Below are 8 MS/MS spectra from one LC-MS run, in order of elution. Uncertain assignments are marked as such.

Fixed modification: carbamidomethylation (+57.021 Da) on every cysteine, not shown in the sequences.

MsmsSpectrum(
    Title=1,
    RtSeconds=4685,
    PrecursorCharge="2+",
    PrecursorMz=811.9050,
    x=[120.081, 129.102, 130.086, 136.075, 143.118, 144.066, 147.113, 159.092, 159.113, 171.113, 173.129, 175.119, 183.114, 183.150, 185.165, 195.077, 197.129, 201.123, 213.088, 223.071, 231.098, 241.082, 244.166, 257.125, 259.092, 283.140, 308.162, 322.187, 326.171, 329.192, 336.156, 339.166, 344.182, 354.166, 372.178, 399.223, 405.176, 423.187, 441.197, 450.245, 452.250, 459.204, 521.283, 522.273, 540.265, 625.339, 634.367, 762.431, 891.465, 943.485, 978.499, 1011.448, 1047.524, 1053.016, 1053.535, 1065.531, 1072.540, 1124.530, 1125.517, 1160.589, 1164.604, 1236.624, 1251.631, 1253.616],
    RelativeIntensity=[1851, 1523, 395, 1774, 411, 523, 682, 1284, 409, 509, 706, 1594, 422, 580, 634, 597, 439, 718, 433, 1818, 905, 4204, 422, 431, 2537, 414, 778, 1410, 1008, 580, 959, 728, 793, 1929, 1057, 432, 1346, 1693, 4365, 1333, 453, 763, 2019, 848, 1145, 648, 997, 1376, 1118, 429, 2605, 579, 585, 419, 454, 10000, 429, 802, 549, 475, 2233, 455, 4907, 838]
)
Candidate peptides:
1) [Acetyl]-ESISVSSEQLAQFR 0.85
Assignments:
- 120.08: Imm-F
- 144.07: a1
- 173.13: int. SI-CO
- 175.12: y1
- 183.11: int. SI-H2O
- 201.12: int. SI
- 231.10: a2
- 241.08: b2-H2O
- 259.09: b2
- 322.19: y2
- 344.18: a3
- 354.17: b3-H2O
- 372.18: b3
- 441.20: b4-H2O
- 450.25: y3
- 459.20: b4
- 521.28: y4
- 540.27: b5-H2O
- 634.37: y5
- 762.43: y6
- 891.47: y7
- 978.50: y8
- 1047.52: y9-H2O
- 1065.53: y9
- 1164.60: y10
- 1251.63: y11

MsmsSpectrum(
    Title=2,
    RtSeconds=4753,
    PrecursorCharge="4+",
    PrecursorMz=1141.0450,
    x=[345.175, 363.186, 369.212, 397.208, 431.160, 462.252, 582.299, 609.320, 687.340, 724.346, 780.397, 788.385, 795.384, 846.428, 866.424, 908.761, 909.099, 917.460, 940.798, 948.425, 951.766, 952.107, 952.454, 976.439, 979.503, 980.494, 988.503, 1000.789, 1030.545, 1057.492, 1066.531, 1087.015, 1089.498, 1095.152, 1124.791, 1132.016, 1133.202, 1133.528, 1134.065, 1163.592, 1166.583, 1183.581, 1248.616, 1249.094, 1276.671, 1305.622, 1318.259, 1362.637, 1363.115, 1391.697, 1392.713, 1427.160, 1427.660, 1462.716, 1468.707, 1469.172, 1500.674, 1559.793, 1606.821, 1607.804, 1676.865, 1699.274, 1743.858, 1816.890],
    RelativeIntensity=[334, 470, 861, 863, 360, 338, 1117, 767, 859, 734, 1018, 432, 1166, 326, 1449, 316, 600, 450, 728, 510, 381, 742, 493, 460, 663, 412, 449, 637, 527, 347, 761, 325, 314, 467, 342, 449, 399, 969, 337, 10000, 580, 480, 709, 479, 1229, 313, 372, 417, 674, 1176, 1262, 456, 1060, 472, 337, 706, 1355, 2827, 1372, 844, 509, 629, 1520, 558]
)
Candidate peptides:
1) LKECCEKPLLEK[Carbamyl]SHCIAEVENDEM[Oxidation]PADLPSLAADFVESK 0.20
2) [Carbamyl]-LKECCEKPLLEKSHCIAEVENDEM[Oxidation]PADLPSLAADFVESK 0.10
The fragments leave the site open.
Assignments, assuming the first:
- 345.18: y3-H2O
- 363.19: y3
- 369.21: int. PSLA
- 397.21: int. PADL
- 431.16: int. M[Oxidation]PAD
- 462.25: y4
- 582.30: y11++
- 609.32: y5
- 687.34: y13-H2O++
- 724.35: y6
- 780.40: y15++
- 795.38: y7
- 866.42: y8
- 948.43: b7
- 979.50: y9
- 1066.53: y10
- 1133.53: b28+++
- 1163.59: y11
- 1249.09: b20++
- 1276.67: y12
- 1318.26: b34+++
- 1391.70: y13
- 1462.72: y14
- 1559.79: y15

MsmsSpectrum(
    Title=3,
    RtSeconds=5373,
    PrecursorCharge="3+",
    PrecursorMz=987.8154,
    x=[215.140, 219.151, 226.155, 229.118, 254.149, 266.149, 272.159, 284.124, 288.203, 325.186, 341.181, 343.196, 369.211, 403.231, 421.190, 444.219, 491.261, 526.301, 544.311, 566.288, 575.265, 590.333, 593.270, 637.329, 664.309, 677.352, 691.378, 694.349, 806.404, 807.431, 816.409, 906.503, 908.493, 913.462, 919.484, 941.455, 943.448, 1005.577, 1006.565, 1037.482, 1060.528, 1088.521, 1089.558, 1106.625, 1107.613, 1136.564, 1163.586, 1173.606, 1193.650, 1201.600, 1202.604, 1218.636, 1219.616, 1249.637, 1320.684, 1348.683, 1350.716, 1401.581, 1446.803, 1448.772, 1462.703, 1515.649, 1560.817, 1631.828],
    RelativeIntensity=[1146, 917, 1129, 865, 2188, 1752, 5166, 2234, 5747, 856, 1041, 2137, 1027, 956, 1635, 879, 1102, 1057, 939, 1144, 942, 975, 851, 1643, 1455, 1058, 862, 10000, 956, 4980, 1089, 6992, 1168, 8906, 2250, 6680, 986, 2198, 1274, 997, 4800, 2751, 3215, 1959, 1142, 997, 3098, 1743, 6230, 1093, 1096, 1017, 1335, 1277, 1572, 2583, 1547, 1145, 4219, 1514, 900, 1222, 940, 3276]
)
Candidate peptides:
1) [Carbamyl]-FVMTAASCFQSQNPGVSTVVLGAYDLR 0.80
Assignments:
- 254.15: int. PGV
- 288.20: y2
- 341.18: int. PGVS
- 403.23: y3
- 421.19: b3
- 566.29: y4
- 575.27: b5-H2O
- 593.27: b5
- 637.33: y5
- 664.31: b6
- 694.35: y6
- 807.43: y7
- 906.50: y8
- 1005.58: y9
- 1106.63: y10
- 1193.65: y11
- 1401.58: b12
- 1446.80: y14
- 1515.65: b13
- 1560.82: y15

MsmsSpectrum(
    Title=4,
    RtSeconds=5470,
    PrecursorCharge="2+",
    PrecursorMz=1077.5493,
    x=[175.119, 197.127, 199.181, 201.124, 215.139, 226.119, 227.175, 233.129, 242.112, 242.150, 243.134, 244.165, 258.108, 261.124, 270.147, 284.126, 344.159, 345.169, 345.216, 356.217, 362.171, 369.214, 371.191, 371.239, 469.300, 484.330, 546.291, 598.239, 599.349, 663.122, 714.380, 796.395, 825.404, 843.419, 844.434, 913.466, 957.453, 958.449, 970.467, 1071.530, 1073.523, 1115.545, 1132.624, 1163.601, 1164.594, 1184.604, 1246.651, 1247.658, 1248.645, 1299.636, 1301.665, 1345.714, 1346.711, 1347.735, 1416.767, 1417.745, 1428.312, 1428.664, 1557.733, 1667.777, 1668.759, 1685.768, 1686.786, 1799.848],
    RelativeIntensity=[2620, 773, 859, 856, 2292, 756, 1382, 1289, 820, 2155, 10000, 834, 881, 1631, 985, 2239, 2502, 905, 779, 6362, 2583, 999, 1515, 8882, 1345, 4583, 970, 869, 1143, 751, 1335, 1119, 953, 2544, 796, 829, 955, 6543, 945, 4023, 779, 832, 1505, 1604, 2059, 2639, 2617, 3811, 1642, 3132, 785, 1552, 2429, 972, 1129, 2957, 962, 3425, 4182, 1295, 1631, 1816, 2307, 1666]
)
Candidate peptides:
1) LEILQEEDLIDEDDIPVR 0.99
Assignments:
- 175.12: y1
- 197.13: int. PV
- 199.18: int. IL-CO
- 215.14: a2
- 227.18: int. IL
- 242.15: int. LQ
- 243.13: b2
- 258.11: int. QE
- 356.22: b3
- 371.19: int. LQE
- 371.24: y3
- 469.30: b4
- 484.33: y4
- 599.35: y5
- 714.38: y6
- 825.40: y7-H2O
- 843.42: y7
- 958.45: y8
- 970.47: b8
- 1071.53: y9
- 1184.60: y10
- 1299.64: y11
- 1428.66: y12
- 1557.73: y13
- 1667.78: y14-H2O
- 1668.76: y14-NH3
- 1685.77: y14
- 1686.79: y14 13C

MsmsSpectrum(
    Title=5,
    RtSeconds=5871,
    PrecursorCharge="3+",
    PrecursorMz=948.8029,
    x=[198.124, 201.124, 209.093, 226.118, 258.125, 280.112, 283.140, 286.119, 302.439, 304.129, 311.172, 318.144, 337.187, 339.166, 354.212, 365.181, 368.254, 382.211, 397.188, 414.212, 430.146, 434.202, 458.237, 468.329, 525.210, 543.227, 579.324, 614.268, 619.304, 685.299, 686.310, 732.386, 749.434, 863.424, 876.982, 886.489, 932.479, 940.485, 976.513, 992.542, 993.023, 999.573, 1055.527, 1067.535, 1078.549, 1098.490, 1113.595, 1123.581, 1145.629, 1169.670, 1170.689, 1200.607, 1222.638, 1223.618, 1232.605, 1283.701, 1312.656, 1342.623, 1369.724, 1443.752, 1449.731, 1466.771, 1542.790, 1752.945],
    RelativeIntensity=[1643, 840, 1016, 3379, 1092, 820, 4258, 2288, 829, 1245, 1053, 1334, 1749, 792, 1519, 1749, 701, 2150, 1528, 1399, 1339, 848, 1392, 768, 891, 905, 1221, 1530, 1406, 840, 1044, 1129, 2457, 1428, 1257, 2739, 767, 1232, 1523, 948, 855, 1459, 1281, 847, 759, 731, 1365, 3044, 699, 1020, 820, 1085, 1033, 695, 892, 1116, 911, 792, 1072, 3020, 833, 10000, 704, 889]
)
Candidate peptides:
1) [Delta:H(2)C(2)]-QAGVCFGDSGSPLVCNGLIHGIASFVR 0.85
Assignments:
- 198.12: a2
- 209.09: b2-NH3
- 226.12: b2
- 283.14: b3
- 354.21: a4
- 365.18: b4-NH3
- 382.21: b4
- 525.21: b5-NH3
- 579.32: y5
- 749.43: y7
- 876.98: y16++
- 886.49: y8
- 999.57: y9
- 1078.55: y21++
- 1169.67: y11
- 1443.75: y13
- 1752.95: y16

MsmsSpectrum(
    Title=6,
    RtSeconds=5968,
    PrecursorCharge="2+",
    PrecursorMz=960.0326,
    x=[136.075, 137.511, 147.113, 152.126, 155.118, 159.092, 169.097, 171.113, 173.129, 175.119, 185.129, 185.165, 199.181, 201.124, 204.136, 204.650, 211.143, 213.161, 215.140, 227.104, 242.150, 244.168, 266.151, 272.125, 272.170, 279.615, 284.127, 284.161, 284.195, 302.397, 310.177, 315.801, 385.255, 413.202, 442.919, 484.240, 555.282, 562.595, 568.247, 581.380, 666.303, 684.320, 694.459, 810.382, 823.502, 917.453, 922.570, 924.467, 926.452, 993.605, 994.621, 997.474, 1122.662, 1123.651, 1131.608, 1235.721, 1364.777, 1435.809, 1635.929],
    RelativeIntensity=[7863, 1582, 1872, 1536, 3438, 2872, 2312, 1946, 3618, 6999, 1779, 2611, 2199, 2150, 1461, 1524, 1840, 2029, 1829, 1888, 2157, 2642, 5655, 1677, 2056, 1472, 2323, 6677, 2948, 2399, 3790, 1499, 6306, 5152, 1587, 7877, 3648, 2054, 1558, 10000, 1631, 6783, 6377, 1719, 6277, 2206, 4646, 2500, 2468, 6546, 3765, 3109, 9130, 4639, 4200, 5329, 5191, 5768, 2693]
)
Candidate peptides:
1) [Acetyl]-LQEAAELEAVELPVPIR 0.85
Assignments:
- 171.11: int. AV
- 175.12: y1
- 211.14: int. LP
- 266.15: b2-H2O
- 272.13: int. EAA
- 284.16: b2
- 385.26: y3
- 413.20: b3
- 484.24: b4
- 555.28: b5
- 581.38: y5
- 666.30: b6-H2O
- 684.32: b6
- 694.46: y6
- 823.50: y7
- 922.57: y8
- 926.45: b8
- 993.61: y9
- 997.47: b9
- 1122.66: y10
- 1235.72: y11
- 1364.78: y12
- 1435.81: y13

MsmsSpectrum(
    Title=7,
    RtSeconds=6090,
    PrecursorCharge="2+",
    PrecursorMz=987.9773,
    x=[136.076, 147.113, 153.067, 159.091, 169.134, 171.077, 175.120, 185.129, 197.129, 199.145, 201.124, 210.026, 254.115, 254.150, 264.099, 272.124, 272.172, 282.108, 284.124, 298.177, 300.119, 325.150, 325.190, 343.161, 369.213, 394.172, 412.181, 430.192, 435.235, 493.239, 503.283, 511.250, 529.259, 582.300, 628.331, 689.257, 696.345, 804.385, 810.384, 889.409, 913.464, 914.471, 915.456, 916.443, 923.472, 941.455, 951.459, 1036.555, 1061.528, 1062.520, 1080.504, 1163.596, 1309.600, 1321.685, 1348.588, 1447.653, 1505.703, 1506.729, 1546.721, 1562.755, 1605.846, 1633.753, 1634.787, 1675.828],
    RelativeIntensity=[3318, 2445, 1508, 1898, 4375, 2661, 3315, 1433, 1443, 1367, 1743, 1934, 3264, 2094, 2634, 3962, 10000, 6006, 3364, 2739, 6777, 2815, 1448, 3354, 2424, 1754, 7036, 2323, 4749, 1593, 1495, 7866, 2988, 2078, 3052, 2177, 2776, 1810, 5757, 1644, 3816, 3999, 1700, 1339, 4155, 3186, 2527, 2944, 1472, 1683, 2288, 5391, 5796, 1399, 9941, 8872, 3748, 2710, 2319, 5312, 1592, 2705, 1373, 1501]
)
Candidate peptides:
1) [Acetyl]-EQLGPVTQEFWDNLEK 0.85
Assignments:
- 147.11: y1
- 159.09: Imm-W
- 254.15: int. GPV
- 272.12: a2
- 282.11: b2-H2O
- 298.18: int. PVT
- 300.12: b2
- 343.16: int. DNL
- 503.28: y4
- 804.39: y6
- 951.46: y7
- 1080.50: y8
- 1309.60: y10
- 1505.70: y12
- 1562.76: y13
- 1675.83: y14

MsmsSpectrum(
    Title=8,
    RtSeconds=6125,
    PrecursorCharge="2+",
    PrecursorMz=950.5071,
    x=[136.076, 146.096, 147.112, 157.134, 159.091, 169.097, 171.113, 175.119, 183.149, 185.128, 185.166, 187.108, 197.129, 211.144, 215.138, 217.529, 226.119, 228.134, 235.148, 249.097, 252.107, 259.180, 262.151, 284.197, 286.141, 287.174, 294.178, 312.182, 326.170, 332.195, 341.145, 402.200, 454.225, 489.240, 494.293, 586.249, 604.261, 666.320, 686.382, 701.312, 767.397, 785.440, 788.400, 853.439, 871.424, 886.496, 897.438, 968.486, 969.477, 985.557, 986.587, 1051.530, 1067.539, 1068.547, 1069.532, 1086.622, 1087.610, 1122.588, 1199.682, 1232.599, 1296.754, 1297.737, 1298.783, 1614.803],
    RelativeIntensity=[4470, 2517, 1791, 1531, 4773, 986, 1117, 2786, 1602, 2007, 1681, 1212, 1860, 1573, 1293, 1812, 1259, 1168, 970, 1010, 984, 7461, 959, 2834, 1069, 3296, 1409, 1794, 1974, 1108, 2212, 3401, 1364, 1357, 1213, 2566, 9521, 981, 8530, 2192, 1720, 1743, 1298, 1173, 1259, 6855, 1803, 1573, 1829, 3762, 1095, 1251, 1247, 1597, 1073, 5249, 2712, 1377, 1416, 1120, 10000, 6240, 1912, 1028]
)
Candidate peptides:
1) [Delta:H(2)C(2)]-LFDSDPITVTVPVEVSR 0.90
Assignments:
- 169.10: int. VS-H2O
- 175.12: y1
- 183.15: int. PI-CO
- 187.11: int. VS
- 197.13: int. VP
- 211.14: int. PI
- 215.14: int. IT
- 259.18: a2
- 262.15: y2
- 287.17: b2
- 326.17: int. DPI
- 402.20: b3
- 489.24: b4
- 586.25: b5-H2O
- 604.26: b5
- 686.38: y6
- 701.31: b6
- 785.44: y7
- 886.50: y8
- 897.44: b8-H2O
- 985.56: y9
- 1086.62: y10
- 1199.68: y11
- 1296.75: y12

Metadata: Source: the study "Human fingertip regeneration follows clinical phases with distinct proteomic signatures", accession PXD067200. The sample originates from Homo sapiens. Human fingertip amputations were treated with a silicone finger cap with a reservoir from which wound fluid was collected at regular intervals during regeneration. Wound fluid proteomes were profiled by gel-based LC-MS/MS to characterize four clinically defined regeneration phases (coagulation, hypergranulation, proliferation, epithelialization). Each wound fluid sample was separated on a gel and cut into several regions that were measured separately. Sample conditions: material: wound fluid; clinical group: fingertip amputation wound; treatment: silicone finger cap. The digesting enzyme was trypsin. Measured on Q Exactive HF.